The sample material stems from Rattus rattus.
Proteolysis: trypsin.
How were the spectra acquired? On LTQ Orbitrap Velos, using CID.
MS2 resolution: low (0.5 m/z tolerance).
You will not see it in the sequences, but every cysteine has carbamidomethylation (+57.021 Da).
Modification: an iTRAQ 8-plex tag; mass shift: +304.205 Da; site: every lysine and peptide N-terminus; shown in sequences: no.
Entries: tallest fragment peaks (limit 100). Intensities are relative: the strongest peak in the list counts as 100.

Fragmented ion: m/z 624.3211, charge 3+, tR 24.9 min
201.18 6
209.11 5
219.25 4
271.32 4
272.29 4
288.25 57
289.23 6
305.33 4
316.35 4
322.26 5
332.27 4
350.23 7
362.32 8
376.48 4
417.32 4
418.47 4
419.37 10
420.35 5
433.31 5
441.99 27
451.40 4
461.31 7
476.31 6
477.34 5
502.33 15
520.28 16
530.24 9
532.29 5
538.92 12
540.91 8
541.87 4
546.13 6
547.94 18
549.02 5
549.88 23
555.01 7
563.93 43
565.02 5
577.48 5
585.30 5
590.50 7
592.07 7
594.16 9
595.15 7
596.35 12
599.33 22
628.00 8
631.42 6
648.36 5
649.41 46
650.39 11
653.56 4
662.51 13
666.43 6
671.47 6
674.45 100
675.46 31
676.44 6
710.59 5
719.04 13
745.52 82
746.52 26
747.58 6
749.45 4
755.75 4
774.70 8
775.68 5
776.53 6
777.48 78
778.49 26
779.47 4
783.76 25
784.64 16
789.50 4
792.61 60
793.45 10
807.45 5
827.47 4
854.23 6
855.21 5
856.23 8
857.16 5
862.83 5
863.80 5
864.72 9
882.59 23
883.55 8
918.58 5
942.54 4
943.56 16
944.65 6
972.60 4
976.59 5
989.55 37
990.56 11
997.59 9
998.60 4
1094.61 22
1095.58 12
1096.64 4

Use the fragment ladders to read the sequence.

The precursor ion at m/z 624.3211 carries charge 3+, so its neutral mass is 1869.941 Da.

y series, C-terminal end first, starting from the mass of water plus a proton (19.018):
y2 288.25: +269.23 = a gap consistent with L/I + R
y3 417.32: +129.07 = E
y? 674.45: +257.13 = a gap consistent with A + W, or C(+57.02) + P, or E + Q, or R + T
y? 745.52: +71.07 = A
y? 882.59: +137.07 = H
y? 997.59: +115.00 = D
y? 1094.61: +97.02 = P
Taking the last y ion from MH+ leaves 776.34 = a gap, left open

The b-ion series, read from the N-terminus, with a start of 1.007 (one proton):
b1 362.32: +361.31 = G with the terminal +304.21
b2 419.37: +57.05 = G
b3 520.28: +100.91 = T
b4 649.41: +129.13 = E
b5 777.48: +128.07 = Q
b7 989.55: +212.07 = a gap consistent with D + P, or L/I + V

From these steps alone: GGTEQPDHA[gap 257.13]E[gap 269.23].

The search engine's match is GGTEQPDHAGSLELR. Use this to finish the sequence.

257.13 = GSL (calculated 257.138)
269.23 = LR (calculated 269.185)
Whole peptide: calculated 1869.949 Da, measured 1869.941.

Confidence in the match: high
Peaks accounted for: {"y2": 288.25, "b1": 362.32, "y3": 417.32, "b2": 419.37, "y8^2+": 441.99, "b3-18": 502.33, "b3": 520.28, "y10-18^2+": 538.92, "y10^2+": 547.94, "b8^2+": 563.93, "b9^2+ or y5-18": 599.33, "b10^2+": 628.00, "b4-18": 631.42, "b4": 649.41, "b4 isotope": 650.39, "b11-18^2+": 662.51, "b11^2+": 671.47, "y6": 674.45, "y6 isotope": 675.46, "b12-18^2+": 719.04, "y7": 745.52, "y7 isotope": 746.52, "b5": 777.48, "b5 isotope": 778.49, "b13^2+": 792.61, "y8": 882.59, "y8 isotope": 883.55, "b7": 989.55, "b7 isotope": 990.56, "y9": 997.59, "y9 isotope": 998.60, "y10": 1094.61, "y10 isotope": 1095.58}